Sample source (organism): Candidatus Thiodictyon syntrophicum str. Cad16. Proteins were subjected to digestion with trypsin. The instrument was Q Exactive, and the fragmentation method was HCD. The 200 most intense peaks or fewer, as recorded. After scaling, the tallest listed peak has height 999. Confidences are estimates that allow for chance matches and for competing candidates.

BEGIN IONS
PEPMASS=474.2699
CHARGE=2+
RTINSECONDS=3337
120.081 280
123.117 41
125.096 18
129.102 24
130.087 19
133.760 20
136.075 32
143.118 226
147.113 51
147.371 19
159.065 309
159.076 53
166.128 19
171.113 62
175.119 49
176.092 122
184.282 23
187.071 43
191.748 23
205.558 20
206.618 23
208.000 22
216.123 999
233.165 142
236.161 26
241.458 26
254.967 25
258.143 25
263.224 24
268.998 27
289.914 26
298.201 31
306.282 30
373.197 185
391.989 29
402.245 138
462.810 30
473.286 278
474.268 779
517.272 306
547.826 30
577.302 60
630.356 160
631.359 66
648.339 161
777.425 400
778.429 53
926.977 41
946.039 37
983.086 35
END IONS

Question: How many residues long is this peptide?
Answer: 8 residues in total.

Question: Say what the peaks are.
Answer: 175.119 [y1], 402.245 [y3], 517.272 [y4], 630.356 [y5], 777.425 [y6], 171.113 [b2], 143.118 [a2], 474.268 [precursor 2+], 120.081 [immonium F], 631.359 [y5 13C], 778.429 [y6 13C]

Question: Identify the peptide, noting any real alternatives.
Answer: AVFLDNLR - secure, 99%